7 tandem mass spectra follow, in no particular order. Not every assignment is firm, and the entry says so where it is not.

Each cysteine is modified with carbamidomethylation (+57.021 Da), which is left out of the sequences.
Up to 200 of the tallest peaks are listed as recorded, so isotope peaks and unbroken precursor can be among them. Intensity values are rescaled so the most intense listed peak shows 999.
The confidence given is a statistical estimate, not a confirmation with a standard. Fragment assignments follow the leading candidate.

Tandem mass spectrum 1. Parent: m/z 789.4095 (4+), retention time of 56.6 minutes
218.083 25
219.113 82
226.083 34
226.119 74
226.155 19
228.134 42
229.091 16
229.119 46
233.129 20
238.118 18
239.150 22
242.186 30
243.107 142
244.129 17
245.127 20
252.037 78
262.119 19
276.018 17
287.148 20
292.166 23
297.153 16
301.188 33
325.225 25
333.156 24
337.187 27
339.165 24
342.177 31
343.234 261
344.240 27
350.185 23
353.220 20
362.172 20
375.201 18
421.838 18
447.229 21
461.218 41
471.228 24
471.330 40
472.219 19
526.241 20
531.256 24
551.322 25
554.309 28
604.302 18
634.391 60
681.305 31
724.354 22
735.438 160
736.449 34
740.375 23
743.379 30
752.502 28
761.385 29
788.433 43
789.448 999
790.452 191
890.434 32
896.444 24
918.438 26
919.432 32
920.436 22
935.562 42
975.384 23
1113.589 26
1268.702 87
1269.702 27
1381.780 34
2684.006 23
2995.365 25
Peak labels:
m/z 343.234: y(3)+ +PVK
m/z 471.330: y(4)+ +K
m/z 634.391: y(5)+ +Y
m/z 735.438: y(6)+ +T
m/z 935.562: y(8)+ +SI
m/z 1268.702: y(11)+ +GEF
m/z 1381.780: y(12)+ +L
m/z 219.113: b(2)+ +AF
m/z 333.156: b(3)+ +N
m/z 461.218: b(4)+ +Q
m/z 325.225: y(3)-H2O+
m/z 342.177: int. NQV
m/z 681.305: int. PEM(+15.99)IGH
m/z 344.240: y(3)+ iso1
m/z 1269.702: y(11)+ iso1
Sequences that fit:
* AFNQVEIKPEM(+15.99)IGHYLGEFSITYKPVK	90%
Molecular formula: C147H224N34O41S; Bonds covered: 10 of 26

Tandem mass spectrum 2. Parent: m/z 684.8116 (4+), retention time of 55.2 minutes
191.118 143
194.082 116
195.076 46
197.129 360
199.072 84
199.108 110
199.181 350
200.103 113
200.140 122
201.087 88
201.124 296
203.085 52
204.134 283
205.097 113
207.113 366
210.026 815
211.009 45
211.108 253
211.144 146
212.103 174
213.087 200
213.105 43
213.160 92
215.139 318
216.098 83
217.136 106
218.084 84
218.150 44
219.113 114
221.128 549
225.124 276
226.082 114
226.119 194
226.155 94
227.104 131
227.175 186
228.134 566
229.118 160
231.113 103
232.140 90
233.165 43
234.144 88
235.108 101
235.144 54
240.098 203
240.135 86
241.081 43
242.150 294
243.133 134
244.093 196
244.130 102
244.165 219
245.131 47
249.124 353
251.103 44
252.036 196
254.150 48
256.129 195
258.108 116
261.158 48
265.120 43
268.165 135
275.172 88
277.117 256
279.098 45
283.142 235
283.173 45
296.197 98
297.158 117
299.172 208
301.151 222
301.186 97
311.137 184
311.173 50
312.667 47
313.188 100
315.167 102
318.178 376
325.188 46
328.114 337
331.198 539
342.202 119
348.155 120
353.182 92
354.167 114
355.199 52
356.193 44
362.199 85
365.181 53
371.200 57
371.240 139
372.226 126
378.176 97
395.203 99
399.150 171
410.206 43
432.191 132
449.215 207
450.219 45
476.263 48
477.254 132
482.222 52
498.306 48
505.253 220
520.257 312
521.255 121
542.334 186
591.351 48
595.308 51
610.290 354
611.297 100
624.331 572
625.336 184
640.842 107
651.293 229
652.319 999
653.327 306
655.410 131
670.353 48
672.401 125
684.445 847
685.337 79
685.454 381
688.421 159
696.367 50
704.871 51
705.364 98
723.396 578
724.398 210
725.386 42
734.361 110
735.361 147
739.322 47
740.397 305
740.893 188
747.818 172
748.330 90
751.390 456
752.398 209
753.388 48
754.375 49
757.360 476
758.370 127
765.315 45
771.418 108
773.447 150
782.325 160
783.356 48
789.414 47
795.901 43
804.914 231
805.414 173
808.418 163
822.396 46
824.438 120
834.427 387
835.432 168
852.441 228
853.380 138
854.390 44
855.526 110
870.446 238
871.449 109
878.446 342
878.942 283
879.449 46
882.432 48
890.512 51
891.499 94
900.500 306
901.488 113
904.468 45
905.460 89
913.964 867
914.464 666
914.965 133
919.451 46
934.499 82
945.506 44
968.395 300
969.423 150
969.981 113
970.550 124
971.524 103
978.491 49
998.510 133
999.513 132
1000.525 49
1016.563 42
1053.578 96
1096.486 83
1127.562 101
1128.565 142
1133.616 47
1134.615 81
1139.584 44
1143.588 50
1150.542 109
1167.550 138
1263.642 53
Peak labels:
m/z 204.134: y(2)+ +GK
m/z 318.178: y(3)+ +N
m/z 449.215: y(4)+ +M
m/z 520.257: y(5)+ +A
m/z 651.293: y(6)+ +M
m/z 782.325: y(7)+ +M
m/z 853.380: y(8)+ +A
m/z 968.395: y(9)+ +D
m/z 1096.486: y(10)+ +K
m/z 1167.550: y(11)+ +A
m/z 747.818: y(14)++ +PDD
m/z 505.253: b(5)+
m/z 652.319: b(6)+ +F
m/z 751.390: b(7)+ +V
m/z 852.441: b(8)+ +T
m/z 1128.565: b(10)+ +FE
m/z 301.151: y(3)-NH3+
m/z 432.191: y(4)-NH3+
m/z 765.315: y(7)-NH3+
m/z 739.322: y(14)-NH3++
m/z 734.361: b(7)-NH3+
m/z 834.427: b(8)-H2O+
m/z 969.423: b(18)-NH3++
m/z 477.254: a(5)+
m/z 624.331: a(6)+
m/z 723.396: a(7)+
m/z 824.438: a(8)+
m/z 315.167: int. DAK
m/z 328.114: int. PDD
m/z 399.150: int. PDDA
m/z 450.219: y(4)+ iso1
m/z 521.255: y(5)+ iso1
m/z 625.336: a(6)+ iso1
m/z 653.327: b(6)+ iso1
m/z 724.398: a(7)+ iso1
m/z 752.398: b(7)+ iso1
m/z 835.432: b(8)-H2O+ iso1
m/z 854.390: y(8)+ iso1
Sequences that fit:
* SRGFGFVTFENPDDAKDAMMAMNGK	99%
Molecular formula: C117H178N32O38S3; Bonds covered: 16 of 24

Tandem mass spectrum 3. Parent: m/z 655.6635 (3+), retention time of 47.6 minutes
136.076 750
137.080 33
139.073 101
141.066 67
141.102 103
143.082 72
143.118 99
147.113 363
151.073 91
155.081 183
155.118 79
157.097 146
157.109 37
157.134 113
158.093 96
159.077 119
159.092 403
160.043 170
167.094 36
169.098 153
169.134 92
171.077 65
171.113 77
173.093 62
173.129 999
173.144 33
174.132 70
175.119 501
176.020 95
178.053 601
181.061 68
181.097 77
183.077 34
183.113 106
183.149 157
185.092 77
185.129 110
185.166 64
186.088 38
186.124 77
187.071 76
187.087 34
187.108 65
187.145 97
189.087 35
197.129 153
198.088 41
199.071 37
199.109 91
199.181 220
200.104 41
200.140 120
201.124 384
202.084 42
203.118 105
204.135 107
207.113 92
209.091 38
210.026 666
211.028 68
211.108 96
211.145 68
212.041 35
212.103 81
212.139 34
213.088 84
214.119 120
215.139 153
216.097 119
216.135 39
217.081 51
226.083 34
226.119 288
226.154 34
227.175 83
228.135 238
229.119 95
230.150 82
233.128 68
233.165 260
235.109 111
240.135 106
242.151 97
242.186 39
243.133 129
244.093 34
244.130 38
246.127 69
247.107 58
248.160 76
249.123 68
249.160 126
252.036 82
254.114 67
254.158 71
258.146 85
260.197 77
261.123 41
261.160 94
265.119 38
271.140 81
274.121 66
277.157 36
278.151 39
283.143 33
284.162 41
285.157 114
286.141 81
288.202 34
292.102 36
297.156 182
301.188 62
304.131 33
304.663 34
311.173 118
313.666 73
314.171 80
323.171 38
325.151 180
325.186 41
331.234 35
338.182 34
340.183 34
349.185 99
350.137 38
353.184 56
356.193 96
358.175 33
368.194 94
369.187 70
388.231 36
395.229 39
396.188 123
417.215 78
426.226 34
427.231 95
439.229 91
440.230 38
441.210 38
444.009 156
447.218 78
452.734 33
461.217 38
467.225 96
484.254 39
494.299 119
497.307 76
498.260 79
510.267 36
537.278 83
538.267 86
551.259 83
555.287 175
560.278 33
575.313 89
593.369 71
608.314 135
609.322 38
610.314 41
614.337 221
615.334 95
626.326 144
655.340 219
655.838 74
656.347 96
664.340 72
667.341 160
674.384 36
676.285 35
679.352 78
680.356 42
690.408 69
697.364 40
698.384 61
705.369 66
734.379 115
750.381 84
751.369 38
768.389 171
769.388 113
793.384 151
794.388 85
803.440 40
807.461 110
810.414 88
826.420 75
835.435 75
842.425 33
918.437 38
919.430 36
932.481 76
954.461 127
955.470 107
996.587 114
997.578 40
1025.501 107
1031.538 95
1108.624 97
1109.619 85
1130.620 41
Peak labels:
m/z 147.113: y(1)+ +K
m/z 248.160: y(2)+ +T
m/z 395.229: y(3)+ +F
m/z 610.314: y(5)+ +TN
m/z 667.341: y(6)+ +G
m/z 954.461: y(8)+ +WT
m/z 1025.501: y(9)+ +A
m/z 200.104: b(2)+ +QA
m/z 271.140: b(3)+ +A
m/z 484.254: b(6)+ +AAA
m/z 555.287: b(7)+ +A
m/z 626.326: b(8)+ +A
m/z 697.364: b(9)+ +A
m/z 230.150: y(2)-H2O+
m/z 183.077: b(2)-NH3+
m/z 254.114: b(3)-NH3+
m/z 325.151: b(4)-NH3+
m/z 396.188: b(5)-NH3+
m/z 467.225: b(6)-NH3+
m/z 537.278: b(7)-H2O+
m/z 538.267: b(7)-NH3+
m/z 608.314: b(8)-H2O+
m/z 679.352: b(9)-H2O+
m/z 751.369: b(10)-NH3+
m/z 159.092: imm W
m/z 609.322: b(8)-H2O+ iso1
m/z 680.356: b(9)-H2O+ iso1
m/z 955.470: y(8)+ iso1
Sequences that fit:
* QAAAAAAAAATAAWTGTNFTK	90%
Molecular formula: C86H133N25O28; Bonds covered: 13 of 20

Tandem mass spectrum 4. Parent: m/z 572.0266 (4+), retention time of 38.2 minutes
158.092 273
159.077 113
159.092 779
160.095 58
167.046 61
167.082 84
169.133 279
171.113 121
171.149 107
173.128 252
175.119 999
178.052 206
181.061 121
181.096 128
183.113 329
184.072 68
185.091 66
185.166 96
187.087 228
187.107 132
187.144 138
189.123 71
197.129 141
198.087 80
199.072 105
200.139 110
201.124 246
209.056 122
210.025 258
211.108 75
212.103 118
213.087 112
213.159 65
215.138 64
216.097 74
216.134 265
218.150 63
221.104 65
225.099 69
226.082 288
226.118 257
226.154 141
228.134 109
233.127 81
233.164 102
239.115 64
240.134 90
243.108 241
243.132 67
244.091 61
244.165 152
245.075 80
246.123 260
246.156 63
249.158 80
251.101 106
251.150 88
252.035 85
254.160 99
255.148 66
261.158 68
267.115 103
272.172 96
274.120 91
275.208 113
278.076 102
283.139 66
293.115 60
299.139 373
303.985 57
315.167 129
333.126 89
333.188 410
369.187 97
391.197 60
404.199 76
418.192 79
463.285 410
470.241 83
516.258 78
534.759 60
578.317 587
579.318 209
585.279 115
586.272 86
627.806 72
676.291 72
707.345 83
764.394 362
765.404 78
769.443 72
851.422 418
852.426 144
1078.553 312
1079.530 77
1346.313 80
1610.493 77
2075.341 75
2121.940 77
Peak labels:
m/z 275.208: y(2)+ +KK
m/z 463.285: y(4)+ +TS
m/z 578.317: y(5)+ +D
m/z 764.394: y(6)+ +W
m/z 851.422: y(7)+ +S
m/z 1078.553: y(10)+ +GGL
m/z 243.108: b(2)+ +NQ
m/z 225.099: b(2)-H2O+
m/z 226.082: b(2)-NH3+
m/z 2121.940: b(19)-NH3+
m/z 228.134: int. IGG
m/z 315.167: int. EGK
m/z 159.092: imm W
m/z 160.095: imm W iso1
m/z 579.318: y(5)+ iso1
m/z 765.404: y(6)+ iso1
m/z 852.426: y(7)+ iso1
Sequences that fit:
* NQQDEGKM(+15.99)FIGGLSWDTSKK	90%
Molecular formula: C98H153N27O34S; Bonds covered: 7 of 19

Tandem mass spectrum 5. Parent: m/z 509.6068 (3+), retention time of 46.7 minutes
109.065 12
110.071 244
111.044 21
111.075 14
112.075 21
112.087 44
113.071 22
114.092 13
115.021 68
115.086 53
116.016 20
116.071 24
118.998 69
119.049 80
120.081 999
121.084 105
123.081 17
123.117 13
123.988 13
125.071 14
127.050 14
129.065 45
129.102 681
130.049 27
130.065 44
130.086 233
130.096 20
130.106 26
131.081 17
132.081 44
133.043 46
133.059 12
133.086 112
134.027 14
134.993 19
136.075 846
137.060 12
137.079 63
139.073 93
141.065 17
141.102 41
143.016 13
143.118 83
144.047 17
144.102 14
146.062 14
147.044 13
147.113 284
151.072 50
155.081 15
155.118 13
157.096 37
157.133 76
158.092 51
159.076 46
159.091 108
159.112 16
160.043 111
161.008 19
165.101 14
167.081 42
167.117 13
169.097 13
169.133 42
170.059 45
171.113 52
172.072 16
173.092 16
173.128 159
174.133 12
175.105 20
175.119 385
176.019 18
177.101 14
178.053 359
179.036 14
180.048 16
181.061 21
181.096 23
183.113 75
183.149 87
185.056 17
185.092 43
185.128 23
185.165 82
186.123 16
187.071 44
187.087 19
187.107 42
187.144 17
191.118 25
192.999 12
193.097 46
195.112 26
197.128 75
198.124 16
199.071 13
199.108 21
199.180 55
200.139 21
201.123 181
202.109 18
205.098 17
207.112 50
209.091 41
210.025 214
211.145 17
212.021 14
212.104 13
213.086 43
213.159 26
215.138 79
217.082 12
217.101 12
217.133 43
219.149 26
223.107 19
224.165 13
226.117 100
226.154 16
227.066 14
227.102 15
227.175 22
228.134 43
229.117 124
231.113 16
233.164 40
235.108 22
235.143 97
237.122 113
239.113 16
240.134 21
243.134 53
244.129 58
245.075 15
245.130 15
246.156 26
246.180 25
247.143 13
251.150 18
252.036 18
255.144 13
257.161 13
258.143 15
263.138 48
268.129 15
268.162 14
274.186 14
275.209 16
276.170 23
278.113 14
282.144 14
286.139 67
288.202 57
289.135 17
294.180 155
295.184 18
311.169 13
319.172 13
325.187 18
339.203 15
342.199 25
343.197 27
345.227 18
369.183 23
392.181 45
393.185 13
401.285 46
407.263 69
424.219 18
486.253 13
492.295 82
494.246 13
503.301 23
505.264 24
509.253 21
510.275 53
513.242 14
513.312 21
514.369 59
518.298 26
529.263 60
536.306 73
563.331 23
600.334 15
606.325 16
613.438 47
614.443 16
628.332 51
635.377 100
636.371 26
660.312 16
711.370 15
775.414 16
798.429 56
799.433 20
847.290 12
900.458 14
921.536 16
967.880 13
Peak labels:
m/z 147.113: y(1)+ +K
m/z 294.180: y(2)+ +F
m/z 407.263: y(3)+ +L
m/z 536.306: y(4)+ +E
m/z 635.377: y(5)+ +V
m/z 798.429: y(6)+ +Y
m/z 244.129: b(2)+ +DK
m/z 343.197: b(3)+ +V
m/z 529.263: b(5)+ +GE
m/z 628.332: b(6)+ +V
m/z 129.102: y(1)-H2O+
m/z 130.086: y(1)-NH3+
m/z 276.170: y(2)-H2O+
m/z 518.298: y(4)-H2O+
m/z 226.117: b(2)-H2O+
m/z 227.102: b(2)-NH3+
m/z 325.187: b(3)-H2O+
m/z 711.370: b(7)-H2O+
m/z 600.334: a(6)+
m/z 268.129: int. VGE-H2O
m/z 286.139: int. VGE
m/z 342.199: int. VEL
m/z 392.181: int. YVE
m/z 505.264: int. YVEL
m/z 120.081: imm F
m/z 136.075: imm Y
m/z 121.084: imm F iso1
m/z 137.079: imm Y iso1
m/z 245.130: b(2)+ iso1
m/z 295.184: y(2)+ iso1
m/z 393.185: int. YVE iso1
m/z 799.433: y(6)+ iso1
Sequences that fit:
* DKVGEVTYVELFK	99%
Molecular formula: C71H111N15O22; Bonds covered: 10 of 12

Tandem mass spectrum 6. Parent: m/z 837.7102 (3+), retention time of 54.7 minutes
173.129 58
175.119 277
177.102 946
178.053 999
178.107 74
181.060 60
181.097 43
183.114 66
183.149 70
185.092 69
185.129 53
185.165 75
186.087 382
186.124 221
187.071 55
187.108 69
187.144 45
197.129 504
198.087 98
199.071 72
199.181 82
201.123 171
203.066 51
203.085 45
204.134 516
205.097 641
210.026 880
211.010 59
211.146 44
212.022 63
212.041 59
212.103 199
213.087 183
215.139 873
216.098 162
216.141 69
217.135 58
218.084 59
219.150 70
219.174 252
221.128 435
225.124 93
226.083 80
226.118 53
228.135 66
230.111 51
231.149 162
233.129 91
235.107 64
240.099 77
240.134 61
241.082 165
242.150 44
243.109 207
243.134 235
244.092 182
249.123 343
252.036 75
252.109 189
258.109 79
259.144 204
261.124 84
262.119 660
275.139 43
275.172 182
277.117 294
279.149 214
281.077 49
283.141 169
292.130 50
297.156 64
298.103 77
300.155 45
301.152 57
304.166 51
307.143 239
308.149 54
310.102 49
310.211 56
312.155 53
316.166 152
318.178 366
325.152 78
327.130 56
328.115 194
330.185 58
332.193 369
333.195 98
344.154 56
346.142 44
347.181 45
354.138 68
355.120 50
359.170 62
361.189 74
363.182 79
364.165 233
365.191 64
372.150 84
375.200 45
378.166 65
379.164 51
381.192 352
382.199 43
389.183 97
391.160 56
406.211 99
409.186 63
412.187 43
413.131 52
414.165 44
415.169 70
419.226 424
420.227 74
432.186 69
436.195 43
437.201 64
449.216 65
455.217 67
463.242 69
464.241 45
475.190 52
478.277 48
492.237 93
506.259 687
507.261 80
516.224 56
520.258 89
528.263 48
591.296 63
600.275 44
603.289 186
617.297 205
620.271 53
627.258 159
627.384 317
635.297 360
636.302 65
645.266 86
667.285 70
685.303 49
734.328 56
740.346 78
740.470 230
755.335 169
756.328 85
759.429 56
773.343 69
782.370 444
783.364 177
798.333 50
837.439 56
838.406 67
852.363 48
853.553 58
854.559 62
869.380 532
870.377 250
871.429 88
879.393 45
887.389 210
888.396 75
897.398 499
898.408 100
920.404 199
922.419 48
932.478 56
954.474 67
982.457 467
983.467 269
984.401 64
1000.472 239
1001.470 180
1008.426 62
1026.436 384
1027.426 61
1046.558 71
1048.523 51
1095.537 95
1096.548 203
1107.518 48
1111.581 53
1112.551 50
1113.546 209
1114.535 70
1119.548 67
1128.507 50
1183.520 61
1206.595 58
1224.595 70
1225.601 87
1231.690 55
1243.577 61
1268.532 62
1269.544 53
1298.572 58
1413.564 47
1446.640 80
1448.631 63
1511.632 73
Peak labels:
m/z 204.134: y(2)+ +GK
m/z 318.178: y(3)+ +N
m/z 449.216: y(4)+ +M
m/z 520.258: y(5)+ +A
m/z 667.285: y(6)+ +M(+15.99)
m/z 798.333: y(7)+ +M
m/z 984.401: y(9)+ +DA
m/z 1183.520: y(11)+ +AK
m/z 205.097: b(2)+ +GF
m/z 262.119: b(3)+ +G
m/z 409.186: b(4)+ +F
m/z 186.124: y(2)-H2O+
m/z 187.108: y(2)-NH3+
m/z 301.152: y(3)-NH3+
m/z 603.289: y(6)-CH4SO+
m/z 734.328: y(7)-CH4SO+
m/z 391.160: y(7)-NH3++
m/z 920.404: y(9)-CH4SO+
m/z 591.296: b(6)-H2O+
m/z 177.102: a(2)+
m/z 381.192: a(4)+
m/z 178.107: a(2)+ iso1
m/z 382.199: a(4)+ iso1
Sequences that fit:
* GFGFVTFENVDDAKDAMM(+15.99)AMNGK	75%
* GFGFVTFENVDDAKDAM(+15.99)MAMNGK	10%
Probably co-isolated: EIETYHNLLEGGQEDFESSGAGK, 3+, precursor 837.38. Ions: b(2)+ 243.134, y(3)+ 275.172, y(4)+ 332.193, y(5)+ 419.226, y(6)+ 506.259, y(7)+ 635.297, b(6)+ 773.343, y(8)+ 782.370, b(7)+ 887.389, y(9)+ 897.398, b(8)+ 1000.472, y(10)+ 1026.436, y(13)+ 1268.532

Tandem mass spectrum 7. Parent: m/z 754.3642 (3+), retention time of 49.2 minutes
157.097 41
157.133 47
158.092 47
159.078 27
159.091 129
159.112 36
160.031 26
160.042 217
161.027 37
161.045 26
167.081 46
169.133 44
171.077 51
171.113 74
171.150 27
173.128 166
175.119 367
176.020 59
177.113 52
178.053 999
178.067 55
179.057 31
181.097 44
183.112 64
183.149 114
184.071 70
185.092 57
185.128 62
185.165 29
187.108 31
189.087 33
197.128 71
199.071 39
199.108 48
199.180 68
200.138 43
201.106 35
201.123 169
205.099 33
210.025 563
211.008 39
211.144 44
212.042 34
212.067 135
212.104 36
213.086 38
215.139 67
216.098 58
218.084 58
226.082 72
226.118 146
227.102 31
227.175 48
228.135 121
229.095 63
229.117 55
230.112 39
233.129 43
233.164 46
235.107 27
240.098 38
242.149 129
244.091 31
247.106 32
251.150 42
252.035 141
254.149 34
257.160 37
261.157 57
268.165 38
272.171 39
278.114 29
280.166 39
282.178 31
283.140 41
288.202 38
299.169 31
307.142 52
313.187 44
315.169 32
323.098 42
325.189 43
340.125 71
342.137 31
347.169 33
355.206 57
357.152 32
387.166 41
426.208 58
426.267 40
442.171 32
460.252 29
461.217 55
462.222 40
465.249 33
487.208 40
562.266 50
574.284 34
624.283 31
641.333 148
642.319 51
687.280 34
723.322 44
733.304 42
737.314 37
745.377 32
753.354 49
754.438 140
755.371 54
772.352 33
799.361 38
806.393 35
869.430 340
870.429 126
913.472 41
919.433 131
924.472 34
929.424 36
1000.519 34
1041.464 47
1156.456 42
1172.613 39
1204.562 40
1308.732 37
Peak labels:
m/z 355.206: y(3)+ +HAK
m/z 641.333: y(6)+ +SAQ
m/z 869.430: y(8)+ +PM
m/z 1041.464: y(10)+ +GD
m/z 1204.562: y(11)+ +Y
m/z 229.095: b(2)+ +NN
m/z 357.152: b(3)+ +Q
m/z 200.138: y(2)-H2O+
m/z 201.123: y(2)-NH3+
m/z 426.208: y(8)-H2O++
m/z 806.393: y(15)-H2O++
m/z 212.067: b(2)-NH3+
m/z 340.125: b(3)-NH3+
m/z 799.361: b(7)-NH3+
m/z 870.429: y(8)+ iso1
Sequences that fit:
* NNQFQALLQYGDPMSAQHAK	55%

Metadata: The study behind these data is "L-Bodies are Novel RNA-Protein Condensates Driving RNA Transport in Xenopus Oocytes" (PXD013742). Material from Xenopus laevis was analysed. The study isolates L-bodies, RNA-protein condensates involved in RNA localization in Xenopus oocytes, and characterizes their proteome. Cross-linked stage II oocyte lysate was separated by size-exclusion chromatography, and void-volume fraction pools were immunoprecipitated with antibodies against an hnRNP protein or Staufen, or with control IgG, for LC-MS/MS. Formaldehyde cross-linked oocyte lysate, Sephacryl S400 size-exclusion, immunoprecipitation of void fractions, tryptic digestion, C18 Sep-Pak desalting; 90 min reversed-phase C18 gradient on Agilent 1200 HPLC with Q Exactive Plus. Enzymatic digestion was performed using trypsin.